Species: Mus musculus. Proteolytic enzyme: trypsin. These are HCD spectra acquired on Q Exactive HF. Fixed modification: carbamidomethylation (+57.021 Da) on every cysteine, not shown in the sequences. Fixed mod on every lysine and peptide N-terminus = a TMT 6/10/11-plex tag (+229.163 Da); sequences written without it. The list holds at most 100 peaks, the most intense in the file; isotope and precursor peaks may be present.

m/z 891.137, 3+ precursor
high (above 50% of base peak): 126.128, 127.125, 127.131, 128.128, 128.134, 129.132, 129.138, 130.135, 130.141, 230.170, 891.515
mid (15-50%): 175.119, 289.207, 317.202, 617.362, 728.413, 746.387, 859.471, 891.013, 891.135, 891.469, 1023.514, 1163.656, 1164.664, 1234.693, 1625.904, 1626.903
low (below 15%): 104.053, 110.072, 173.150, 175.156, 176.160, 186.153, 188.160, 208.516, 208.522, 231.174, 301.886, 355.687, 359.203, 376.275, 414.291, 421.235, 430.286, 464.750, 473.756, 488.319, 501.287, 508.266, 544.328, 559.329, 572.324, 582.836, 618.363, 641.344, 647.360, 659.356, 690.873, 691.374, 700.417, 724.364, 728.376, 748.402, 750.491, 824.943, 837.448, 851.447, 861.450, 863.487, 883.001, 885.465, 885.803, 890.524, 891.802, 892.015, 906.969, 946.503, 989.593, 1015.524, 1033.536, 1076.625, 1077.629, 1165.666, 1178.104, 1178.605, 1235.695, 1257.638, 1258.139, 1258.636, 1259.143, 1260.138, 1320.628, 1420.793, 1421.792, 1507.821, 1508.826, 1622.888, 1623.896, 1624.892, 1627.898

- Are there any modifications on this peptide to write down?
  No modification to report.

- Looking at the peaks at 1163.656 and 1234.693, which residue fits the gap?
  The gap amounts to 71.037; the matching residue is alanine (A) at residue mass 71.037.

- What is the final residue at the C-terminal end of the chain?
  Arginine, symbol R.

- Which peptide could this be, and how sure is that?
  1) SPSASSLSSMSSVASSVSSKPSR (0.99)

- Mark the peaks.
  129.138: reporter | 230.170: whole tag | 129.132: reporter | 128.134: reporter | 127.125: reporter | 128.128: reporter | 130.141: reporter | 127.131: reporter | 126.128: reporter | 130.135: reporter | 891.469: p^3+ iso1 | 317.202: b1 | 1234.693: y10 | 175.119: y1 | 746.387: b6 | 891.135: p^3+ | 1163.656: y9 | 289.207: a1 | 859.471: b7 | 1164.664: y9 iso1 | 1015.524: b9-18 | 359.203: y3 | 659.356: b5 | 946.503: b8 | 728.376: b6-18 | 1235.695: y10 iso1 | 891.802: p^3+ iso2 | 1165.666: y9 iso2 | 1076.625: y8 | 1178.605: y22^2+ iso1 | 572.324: b4 | 1033.536: b9 | 104.053: M immonium | 1507.821: y13 | 885.465: p-17^3+ | 1320.628: b12-18 | 231.174: whole tag iso1 | 1420.793: y12 | 906.969: y16^2+ | 989.593: y7 | 885.803: p-17^3+ iso1 | 1508.826: y13 iso1 | 501.287: b3 | 1421.792: y12 iso1 | 544.328: a4 | 641.344: b5-18 | 1178.104: y22^2+ | 1077.629: y8 iso1

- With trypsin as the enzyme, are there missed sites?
  There are none.

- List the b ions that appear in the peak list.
  b1, b3, b4, b5, b6, b7, b8 and b9.

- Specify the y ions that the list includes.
  y1, y3, y7, y8, y9, y10, y12, y13, y16 and y22.

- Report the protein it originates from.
  CAP-Gly domain-containing linker protein 1 (Clip1, Q922J3), residues 309 to 331.